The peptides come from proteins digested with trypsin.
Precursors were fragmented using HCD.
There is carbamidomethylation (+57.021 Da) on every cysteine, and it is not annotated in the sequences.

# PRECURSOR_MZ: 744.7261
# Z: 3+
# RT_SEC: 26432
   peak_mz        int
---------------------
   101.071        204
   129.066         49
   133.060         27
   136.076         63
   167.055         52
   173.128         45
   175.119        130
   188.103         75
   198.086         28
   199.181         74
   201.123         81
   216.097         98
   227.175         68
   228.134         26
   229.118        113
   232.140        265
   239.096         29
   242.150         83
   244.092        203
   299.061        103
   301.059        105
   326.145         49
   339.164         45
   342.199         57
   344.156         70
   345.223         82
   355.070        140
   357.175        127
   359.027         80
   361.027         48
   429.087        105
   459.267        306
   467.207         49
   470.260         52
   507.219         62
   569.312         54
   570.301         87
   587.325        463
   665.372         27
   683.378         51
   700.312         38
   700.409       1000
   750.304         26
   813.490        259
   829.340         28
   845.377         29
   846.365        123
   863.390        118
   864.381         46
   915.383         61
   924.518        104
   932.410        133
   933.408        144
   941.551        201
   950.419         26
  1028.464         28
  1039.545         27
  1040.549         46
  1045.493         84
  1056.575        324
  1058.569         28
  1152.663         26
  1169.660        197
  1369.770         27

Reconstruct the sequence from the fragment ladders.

Precursor at m/z 744.7261 and 3+, hence neutral mass 2231.156 Da.

y ladder, starting at 19.018 for water plus a proton, read from the C-terminus:
y1 175.119: +156.101 = R
y2 232.140: +57.021 = G
y3 345.223: +113.083 = L/I
y4 459.267: +114.044 = N
y5 587.325: +128.058 = Q
y6 700.409: +113.084 = L/I
y7 813.490: +113.081 = L/I
y8 941.551: +128.061 = Q
y9 1056.575: +115.024 = D
y10 1169.660: +113.085 = L/I
y12 1369.770: +200.110 = perhaps L/I + S, or T + V (order unknown)
Going from the last y ion to the whole peptide (MH+): 862.39 = an unread stretch

b ions read from the N-terminal end; the starting point is a proton (1.007):
b2 216.097: +215.090 = perhaps N + T, or Q + S (order unknown)
b3 344.156: +128.059 = Q
b4 507.219: +163.063 = Y
b6 750.304: +243.085 = perhaps D + Q, or E + N, or G + W (order unknown)
b7 863.390: +113.086 = L/I
b8 950.419: +87.029 = S

Across the two ladders, b 950.419 to the complement of y 1169.660: 113.09 = L/I

Combined: [215.090 Da]QY[243.085 Da]LSLLDQLLQNLGR. These steps give only the mass of each gap. Each L may be isoleucine.

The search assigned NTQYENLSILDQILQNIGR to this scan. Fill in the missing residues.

NT weighs 215.091, for the gap of 215.090.
EN weighs 243.086, for the gap of 243.085.
Its calculated mass is 2231.155 Da, and the precursor gives 2231.156.

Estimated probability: 99%
Annotation: immonium Q (101.071), immonium Y (136.076), int LS-CO (173.128), y1 (175.119), a2 (188.103), b2-H2O (198.086), int IL-CO (199.181), int LS (201.123), b2 (216.097), int IL (227.175), int NL (228.134), int LD (229.118), y2 (232.140), int QI (242.150), int EN (244.092), b3-H2O (326.145), int ENL-H2O (339.164), y6-NH3++ (342.199), b3 (344.156), y3 (345.223), int ENL (357.175), y4 (459.267), int ILDQ (470.260), b4 (507.219), y5-NH3 (570.301), y5 (587.325), y6-NH3 (683.378), y6 (700.409), b6 (750.304), y7 (813.490), b7-H2O (845.377), b7-NH3 (846.365), b7 (863.390), y8-NH3 (924.518), b8-H2O (932.410), b8-H2O isotope (933.408), y8 (941.551), b8 (950.419), y9-NH3 (1039.545), b9-H2O (1045.493), y9 (1056.575), y10 (1169.660), y12 (1369.770)